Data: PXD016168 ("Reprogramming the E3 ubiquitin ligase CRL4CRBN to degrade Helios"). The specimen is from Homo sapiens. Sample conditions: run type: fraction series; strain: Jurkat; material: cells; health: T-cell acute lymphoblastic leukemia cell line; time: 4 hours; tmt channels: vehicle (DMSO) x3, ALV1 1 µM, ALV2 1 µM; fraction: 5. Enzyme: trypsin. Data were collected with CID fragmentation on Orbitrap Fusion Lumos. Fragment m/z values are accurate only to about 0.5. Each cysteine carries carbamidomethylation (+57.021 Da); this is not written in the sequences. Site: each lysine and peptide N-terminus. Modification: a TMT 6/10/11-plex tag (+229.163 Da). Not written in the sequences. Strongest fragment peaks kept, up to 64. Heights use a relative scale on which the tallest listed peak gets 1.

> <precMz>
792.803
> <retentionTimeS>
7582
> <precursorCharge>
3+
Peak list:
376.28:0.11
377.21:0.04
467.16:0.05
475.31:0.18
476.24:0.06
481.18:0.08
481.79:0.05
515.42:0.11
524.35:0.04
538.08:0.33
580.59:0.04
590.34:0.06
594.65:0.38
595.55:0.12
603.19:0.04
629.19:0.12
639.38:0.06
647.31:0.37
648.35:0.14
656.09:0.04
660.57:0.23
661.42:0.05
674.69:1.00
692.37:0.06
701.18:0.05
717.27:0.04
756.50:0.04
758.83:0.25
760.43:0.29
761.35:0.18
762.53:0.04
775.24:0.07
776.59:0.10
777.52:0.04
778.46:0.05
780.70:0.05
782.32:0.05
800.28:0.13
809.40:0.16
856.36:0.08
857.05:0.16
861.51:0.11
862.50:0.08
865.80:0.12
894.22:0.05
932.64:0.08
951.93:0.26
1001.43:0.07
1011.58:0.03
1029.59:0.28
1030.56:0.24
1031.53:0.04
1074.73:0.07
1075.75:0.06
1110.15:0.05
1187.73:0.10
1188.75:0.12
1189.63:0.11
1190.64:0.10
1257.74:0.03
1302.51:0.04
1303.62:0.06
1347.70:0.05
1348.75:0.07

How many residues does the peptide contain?
Number of residues: 15.

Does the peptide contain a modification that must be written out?
Negative.

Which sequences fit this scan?
KNPYLICPATIGDVK (99%)

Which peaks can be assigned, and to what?
y1 = 376.28, y2 = 475.31, y3 = 590.34, y4 = 647.31, y5 = 760.43, y6 = 861.51, y7 = 932.64, y8 = 1029.59, y8^2 = 515.42, b5 = 1074.73, b5^2 = 538.08, b6 = 1187.73, b6^2 = 594.65, b7 = 1347.70, b7^2 = 674.69, b9^2 = 758.83, b10^2 = 809.40, b11^2 = 865.80, b12^2 = 894.22, b13^2 = 951.93, y8-H2O = 1011.58, y1 13C = 377.21, y2 13C = 476.24, y4 13C = 648.35, y5 13C = 761.35, b5 13C = 1075.75

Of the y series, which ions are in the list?
y1, y2, y3, y4, y5, y6, y7 and y8.